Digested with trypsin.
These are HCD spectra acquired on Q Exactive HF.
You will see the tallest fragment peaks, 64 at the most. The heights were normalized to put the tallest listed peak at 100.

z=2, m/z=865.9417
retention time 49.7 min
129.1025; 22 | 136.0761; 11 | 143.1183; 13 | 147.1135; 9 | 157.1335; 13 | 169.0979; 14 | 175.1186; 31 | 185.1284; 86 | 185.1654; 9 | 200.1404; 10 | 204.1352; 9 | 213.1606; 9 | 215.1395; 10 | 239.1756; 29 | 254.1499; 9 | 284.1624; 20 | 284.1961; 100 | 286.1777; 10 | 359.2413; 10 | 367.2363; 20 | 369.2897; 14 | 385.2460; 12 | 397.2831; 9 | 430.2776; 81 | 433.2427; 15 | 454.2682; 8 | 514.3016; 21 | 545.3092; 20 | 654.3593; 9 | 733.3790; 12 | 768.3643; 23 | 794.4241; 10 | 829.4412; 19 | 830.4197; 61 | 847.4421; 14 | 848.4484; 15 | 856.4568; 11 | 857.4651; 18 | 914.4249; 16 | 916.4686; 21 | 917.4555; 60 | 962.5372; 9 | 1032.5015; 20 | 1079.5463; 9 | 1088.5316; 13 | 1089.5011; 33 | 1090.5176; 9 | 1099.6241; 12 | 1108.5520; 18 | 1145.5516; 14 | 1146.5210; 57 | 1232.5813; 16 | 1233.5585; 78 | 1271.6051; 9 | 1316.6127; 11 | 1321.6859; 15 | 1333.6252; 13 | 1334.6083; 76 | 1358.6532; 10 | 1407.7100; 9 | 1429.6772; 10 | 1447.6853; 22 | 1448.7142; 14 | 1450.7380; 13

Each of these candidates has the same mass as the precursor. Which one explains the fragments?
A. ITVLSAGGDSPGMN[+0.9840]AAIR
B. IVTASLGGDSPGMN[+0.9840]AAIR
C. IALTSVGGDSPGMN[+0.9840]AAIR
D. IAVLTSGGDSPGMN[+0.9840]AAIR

Candidate D: IAVLTSGGDSPGMN[+0.9840]AAIR.

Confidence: high, 99%
Ions assigned: b3 at 284.20; b2 at 185.13; y4 at 430.28; y13 at 1233.56; y14 at 1334.61; y8 at 830.42; y9 at 917.46; y12 at 1146.52; y11 at 1089.50; y1 at 175.12; y15 at 1447.69; y5 at 545.31; a4 at 369.29; a2 at 157.13; y7 at 733.38; int AVLT at 385.25; y14-H2O at 1316.61; y3 at 359.24; y15-H2O at 1429.68; int LT at 215.14; int VL-CO at 185.17; int VL at 213.16; b4 at 397.28